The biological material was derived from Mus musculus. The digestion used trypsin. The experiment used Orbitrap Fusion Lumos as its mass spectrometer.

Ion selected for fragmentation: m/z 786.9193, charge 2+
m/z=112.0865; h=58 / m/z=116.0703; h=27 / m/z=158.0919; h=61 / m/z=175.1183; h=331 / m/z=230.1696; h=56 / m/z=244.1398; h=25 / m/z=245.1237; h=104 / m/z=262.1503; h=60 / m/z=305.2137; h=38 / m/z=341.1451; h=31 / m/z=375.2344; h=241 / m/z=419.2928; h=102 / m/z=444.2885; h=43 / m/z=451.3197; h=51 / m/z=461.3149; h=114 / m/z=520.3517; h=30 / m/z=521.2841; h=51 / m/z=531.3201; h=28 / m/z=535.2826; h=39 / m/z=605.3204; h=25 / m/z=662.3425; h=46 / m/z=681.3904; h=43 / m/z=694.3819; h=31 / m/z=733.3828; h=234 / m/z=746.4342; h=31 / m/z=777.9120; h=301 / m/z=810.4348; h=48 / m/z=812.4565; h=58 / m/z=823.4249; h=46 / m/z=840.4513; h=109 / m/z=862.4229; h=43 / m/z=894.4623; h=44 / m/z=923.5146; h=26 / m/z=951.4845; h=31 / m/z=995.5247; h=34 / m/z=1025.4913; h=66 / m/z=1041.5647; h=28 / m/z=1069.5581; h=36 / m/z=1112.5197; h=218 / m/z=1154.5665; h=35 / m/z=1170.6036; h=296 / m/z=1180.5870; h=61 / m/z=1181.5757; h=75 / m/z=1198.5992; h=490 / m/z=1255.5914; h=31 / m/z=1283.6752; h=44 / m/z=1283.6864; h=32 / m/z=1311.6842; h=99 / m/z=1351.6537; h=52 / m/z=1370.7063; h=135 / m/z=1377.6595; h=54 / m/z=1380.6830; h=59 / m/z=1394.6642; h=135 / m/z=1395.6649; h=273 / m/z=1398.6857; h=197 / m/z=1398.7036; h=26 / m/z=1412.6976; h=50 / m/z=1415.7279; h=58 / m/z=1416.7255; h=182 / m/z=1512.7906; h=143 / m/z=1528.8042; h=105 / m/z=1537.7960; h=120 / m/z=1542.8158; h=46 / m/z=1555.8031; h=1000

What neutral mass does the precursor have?
Result 1571.824 Da; calc: (m/z − 1.00728) × 2.

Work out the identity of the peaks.
175.1183: y1, 262.1503: y2, 375.2344: y3, 605.3204: y5, 662.3425: y6, 733.3828: y7, 862.4229: y8, 1025.4913: y9, 1112.5197: y10, 461.3149: b1, 840.4513: b4, 1069.5581: b7, 535.2826: b7^2, 1198.5992: b8, 1311.6842: b9, 1398.7036: b10, 158.0919: y1-17, 244.1398: y2-18, 245.1237: y2-17, 531.3201: b2-17, 694.3819: b3-17, 823.4249: b4-17, 894.4623: b5-17, 951.4845: b6-17, 1180.5870: b8-18, 1181.5757: b8-17, 520.3517: a2, 812.4565: a4, 1041.5647: a7, 1170.6036: a8, 1283.6864: a9, 777.9120: prec-18^2, 112.0865: immonium R-17, 305.2137: cleaved tag

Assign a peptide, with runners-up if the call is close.
(+304.21)-RSYEAGTEISR [99%]

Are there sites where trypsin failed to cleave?
After R1; 1 in total.

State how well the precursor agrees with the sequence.
The error is +0.8 ppm relative to the theoretical m/z of 786.9187.

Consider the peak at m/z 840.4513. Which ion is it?
The peak at m/z 840.4513 is b4: the first 4 residues (RSYE), charge 1+.